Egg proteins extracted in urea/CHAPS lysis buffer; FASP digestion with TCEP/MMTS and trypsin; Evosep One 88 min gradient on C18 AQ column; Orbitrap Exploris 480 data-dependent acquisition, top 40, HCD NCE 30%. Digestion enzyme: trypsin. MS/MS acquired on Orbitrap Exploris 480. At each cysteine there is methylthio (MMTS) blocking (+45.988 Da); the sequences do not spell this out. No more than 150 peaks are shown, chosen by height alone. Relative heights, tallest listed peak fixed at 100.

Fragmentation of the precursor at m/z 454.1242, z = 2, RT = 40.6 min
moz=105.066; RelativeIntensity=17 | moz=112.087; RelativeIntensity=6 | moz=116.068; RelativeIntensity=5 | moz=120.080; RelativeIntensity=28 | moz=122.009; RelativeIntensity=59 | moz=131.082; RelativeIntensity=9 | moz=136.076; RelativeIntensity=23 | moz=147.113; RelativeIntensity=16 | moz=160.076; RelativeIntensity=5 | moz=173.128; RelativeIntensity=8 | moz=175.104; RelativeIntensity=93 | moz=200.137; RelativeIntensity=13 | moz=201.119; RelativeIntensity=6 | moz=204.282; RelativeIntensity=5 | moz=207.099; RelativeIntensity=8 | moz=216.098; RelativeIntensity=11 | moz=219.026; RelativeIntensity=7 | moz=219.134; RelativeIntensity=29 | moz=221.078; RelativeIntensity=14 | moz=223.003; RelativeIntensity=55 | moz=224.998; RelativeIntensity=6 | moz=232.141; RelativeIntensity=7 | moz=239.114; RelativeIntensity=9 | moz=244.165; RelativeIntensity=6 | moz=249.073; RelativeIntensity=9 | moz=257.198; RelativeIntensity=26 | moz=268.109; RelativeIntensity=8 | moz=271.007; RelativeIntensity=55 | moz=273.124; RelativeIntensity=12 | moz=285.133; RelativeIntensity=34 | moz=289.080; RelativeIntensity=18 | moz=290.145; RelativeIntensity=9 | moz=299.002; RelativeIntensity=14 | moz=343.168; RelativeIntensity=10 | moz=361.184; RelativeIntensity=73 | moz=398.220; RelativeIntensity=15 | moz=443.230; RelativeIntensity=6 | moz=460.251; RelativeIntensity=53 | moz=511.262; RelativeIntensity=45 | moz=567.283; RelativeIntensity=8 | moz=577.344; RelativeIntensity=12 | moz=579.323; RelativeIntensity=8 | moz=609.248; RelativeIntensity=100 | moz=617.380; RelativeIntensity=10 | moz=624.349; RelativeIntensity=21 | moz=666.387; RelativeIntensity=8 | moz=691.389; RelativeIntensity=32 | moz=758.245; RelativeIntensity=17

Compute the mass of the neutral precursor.
906.234 Da, calculated as (m/z − 1.00728) × 2.

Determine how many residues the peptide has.
Its length is 7 residues.

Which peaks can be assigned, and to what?
ion	m/z
y2	290.145
y3	361.184
y4	460.251
y5	609.248
y6	758.245
b2	299.002
y3-H2O	343.168
a1	122.009
a2	271.007
R-NH3 immonium	112.087

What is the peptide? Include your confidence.
1. CCCVADR: 99%

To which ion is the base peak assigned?
It is y5 at m/z 609.248: the last 5 residues (CVADR), charge 1+.